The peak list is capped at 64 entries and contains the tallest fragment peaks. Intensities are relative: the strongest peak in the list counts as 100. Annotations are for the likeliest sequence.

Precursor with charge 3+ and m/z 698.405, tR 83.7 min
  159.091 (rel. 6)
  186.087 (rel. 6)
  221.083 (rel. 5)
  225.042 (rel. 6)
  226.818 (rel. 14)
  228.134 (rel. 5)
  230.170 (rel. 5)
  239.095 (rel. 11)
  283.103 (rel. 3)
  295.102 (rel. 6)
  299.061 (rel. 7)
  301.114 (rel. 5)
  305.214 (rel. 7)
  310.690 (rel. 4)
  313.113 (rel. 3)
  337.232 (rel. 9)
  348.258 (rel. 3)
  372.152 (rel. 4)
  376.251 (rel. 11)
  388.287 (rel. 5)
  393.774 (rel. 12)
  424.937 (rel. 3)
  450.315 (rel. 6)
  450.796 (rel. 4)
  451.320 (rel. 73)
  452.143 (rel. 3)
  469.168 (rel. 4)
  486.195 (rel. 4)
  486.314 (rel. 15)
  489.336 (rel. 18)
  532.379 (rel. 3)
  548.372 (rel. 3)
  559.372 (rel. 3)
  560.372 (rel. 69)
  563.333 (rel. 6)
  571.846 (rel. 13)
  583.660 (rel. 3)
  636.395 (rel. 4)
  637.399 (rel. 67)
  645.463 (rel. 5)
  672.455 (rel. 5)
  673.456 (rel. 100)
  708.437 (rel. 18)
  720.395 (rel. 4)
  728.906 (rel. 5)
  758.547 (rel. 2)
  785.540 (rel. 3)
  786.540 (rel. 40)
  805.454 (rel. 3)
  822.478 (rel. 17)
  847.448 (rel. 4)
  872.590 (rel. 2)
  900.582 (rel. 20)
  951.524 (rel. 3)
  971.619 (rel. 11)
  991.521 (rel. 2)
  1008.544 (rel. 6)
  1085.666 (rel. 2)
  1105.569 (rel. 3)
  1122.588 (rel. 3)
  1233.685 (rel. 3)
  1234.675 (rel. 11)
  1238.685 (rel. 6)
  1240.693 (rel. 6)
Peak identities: b4 (673.456) | y1 (451.320) | b3 (560.372) | y2 (637.399) | b5 (786.540) | b6 (900.582) | b2 (489.336) | y3 (708.437) | y4 (822.478) | b7 (971.619) | b1 (376.251) | tag ion (305.214) | immonium W (159.091) | y6 (1008.544) | int(NA) (186.087) | int(NGE) (301.114) | a4 (645.463) | int(LN) (228.134) | y2-NH3²⁺ (310.690) | int(ANGE) (372.152) | y5 (951.524) | a3 (532.379) | y7 (1122.588) | y7-NH3 (1105.569) | y4-NH3 (805.454) | int(NGE-H2O) (283.103) | a1 (348.258) | b8 (1085.666) | a6 (872.590) | a5 (758.547) | y6-NH3 (991.521)
Sequence: [+304.2071]-ALALLNANGENAWK[+304.2071], probability 0.99
Monoisotopic mass: 2092.1926 Da; Order not fixed by the main ion series: none

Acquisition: Digestion protease: trypsin. What were the spectra measured on? Orbitrap Fusion Lumos.